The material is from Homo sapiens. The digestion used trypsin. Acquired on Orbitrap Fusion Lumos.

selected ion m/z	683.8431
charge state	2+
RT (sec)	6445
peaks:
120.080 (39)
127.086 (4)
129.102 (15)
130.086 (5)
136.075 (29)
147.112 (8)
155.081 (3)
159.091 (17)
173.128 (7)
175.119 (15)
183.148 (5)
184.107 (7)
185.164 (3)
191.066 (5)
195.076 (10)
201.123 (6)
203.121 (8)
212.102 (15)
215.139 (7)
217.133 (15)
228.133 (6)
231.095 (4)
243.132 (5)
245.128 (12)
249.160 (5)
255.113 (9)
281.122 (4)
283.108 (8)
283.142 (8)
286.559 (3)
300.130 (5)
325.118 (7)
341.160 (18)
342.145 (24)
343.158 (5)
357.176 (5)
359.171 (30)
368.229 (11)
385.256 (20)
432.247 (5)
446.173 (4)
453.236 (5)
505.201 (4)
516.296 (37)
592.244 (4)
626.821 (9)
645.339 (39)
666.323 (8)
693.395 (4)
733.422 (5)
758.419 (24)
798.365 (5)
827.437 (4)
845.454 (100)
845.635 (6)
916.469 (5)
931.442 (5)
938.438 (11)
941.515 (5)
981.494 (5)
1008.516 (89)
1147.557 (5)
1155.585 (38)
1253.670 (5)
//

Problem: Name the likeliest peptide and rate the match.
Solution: NPFYSLEMPIR [99%]

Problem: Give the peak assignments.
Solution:
| m/z | ion |
|---|---|
| 175.119 | y1 |
| 385.256 | y3 |
| 516.296 | y4 |
| 645.339 | y5 |
| 758.419 | y6 |
| 845.454 | y7 |
| 1008.516 | y8 |
| 1155.585 | y9 |
| 626.821 | y10(2+) |
| 212.102 | b2 |
| 359.171 | b3 |
| 368.229 | y3-17 |
| 827.437 | y7-18 |
| 195.076 | b2-17 |
| 341.160 | b3-18 |
| 342.145 | b3-17 |
| 592.244 | b5-17 |
| 184.107 | a2 |
| 173.128 | internal-SL-28 |
| 201.123 | internal-SL |
| 215.139 | internal-LE-28 |
| 217.133 | internal-PF-28 |
| 243.132 | internal-LE |
| 245.128 | internal-PF |
| 120.080 | immonium F |
| 136.075 | immonium Y |

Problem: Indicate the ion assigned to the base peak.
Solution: You are looking at y7 at m/z 845.454, which corresponds to the last 7 residues (SLEMPIR), charge 1+.

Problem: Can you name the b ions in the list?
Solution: b2 and b3.

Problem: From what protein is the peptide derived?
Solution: Trafficking protein particle complex subunit 4 (TRAPPC4, Q9Y296), residues 184 to 194.